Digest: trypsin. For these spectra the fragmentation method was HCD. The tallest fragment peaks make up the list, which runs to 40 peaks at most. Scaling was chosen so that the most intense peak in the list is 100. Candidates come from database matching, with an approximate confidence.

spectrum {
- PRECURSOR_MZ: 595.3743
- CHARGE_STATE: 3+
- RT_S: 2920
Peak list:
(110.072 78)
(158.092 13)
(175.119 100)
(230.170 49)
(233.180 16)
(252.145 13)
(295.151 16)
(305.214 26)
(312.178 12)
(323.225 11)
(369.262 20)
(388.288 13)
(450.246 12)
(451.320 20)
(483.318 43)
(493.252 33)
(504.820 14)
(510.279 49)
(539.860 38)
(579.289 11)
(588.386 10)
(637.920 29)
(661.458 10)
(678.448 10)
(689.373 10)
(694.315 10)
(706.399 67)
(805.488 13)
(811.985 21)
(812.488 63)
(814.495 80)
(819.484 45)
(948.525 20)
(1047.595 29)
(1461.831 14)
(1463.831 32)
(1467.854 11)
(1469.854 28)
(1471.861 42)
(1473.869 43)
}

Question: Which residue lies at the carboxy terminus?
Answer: Arginine, written R.

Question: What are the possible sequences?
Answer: [TMTpro]-K[TMTpro]VELPVPTHR (0.99)

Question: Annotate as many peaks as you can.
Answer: 110.072 immonium H, 158.092 y1-NH3, 175.119 y1, 295.151 y2-NH3, 305.214 tag ion, 312.178 y2, 369.262 b1²⁺, 483.318 b3²⁺, 493.252 y4-NH3, 510.279 y4, 539.860 b4²⁺, 588.386 b5²⁺, 637.920 b6²⁺, 689.373 y6-NH3, 706.399 y6, 819.484 y7, 948.525 y8, 1047.595 y9

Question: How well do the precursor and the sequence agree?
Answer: The theoretical m/z is 595.3728, which gives an error of +2.5 ppm.